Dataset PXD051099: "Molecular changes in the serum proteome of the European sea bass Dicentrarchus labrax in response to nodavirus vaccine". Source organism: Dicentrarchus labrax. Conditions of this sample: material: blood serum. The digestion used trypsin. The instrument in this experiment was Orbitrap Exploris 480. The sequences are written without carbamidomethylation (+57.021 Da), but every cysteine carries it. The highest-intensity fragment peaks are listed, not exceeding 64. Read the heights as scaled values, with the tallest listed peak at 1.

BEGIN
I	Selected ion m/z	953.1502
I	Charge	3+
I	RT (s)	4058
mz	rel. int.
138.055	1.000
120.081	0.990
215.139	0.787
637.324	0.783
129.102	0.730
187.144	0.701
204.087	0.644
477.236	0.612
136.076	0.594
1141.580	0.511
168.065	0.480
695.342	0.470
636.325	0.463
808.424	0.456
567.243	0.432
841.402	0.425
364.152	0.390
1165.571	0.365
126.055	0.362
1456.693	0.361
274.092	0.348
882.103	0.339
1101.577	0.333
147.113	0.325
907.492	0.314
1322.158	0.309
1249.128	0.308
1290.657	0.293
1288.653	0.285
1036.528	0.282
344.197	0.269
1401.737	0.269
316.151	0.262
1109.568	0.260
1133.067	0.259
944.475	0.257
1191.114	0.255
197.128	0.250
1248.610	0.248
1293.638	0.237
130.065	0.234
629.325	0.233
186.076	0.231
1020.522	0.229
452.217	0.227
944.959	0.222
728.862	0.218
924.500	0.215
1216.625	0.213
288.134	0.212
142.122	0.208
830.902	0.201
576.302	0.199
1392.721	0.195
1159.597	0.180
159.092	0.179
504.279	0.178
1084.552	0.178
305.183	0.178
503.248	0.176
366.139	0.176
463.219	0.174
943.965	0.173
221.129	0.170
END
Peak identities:
y1 +K	147.113
y3 +TG	305.183
y4 +M[Oxidation]	452.217
y5 +D	567.243
y6 +K	695.342
y7 +L	808.424
y8 +V	907.492
y9 +E	1036.528
y10 +E	1165.571
y11 +Q	1293.638
y12 +Y	1456.693
y12++	728.862
y17++	1020.522
y18++ +Q	1084.552
y19++ +N	1141.580
y20++ +V	1191.114
y21++ +D	1248.610
y22++ +F	1322.158
b2 +LT	215.139
b4 +FD	477.236
b5 +V	576.302
b11	1288.653
b12 +L	1401.737
y1-H2O	129.102
y5-CH4SO	503.248
y10-CH4SO	1101.577
y19-CH4SO++	1109.568
y19-NH3++	1133.067
y21-CH4SO++	1216.625
b2-H2O	197.128
b3-H2O	344.197
b11-NH3++	636.325
a2	187.144
int. TFD	364.152
int. TFDV	463.219
imm F	120.081
imm Y	136.076
Peptide candidates: {"LTFDVNQDNKLLYQEEVLKDM[Oxidation]TGK": "99%"}
Modifications: oxidation on M21; Calculated monoisotopic mass: 2856.4215 Da; Precursor mass error: +2.5 ppm; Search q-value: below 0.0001; Species: Dicentrarchus labrax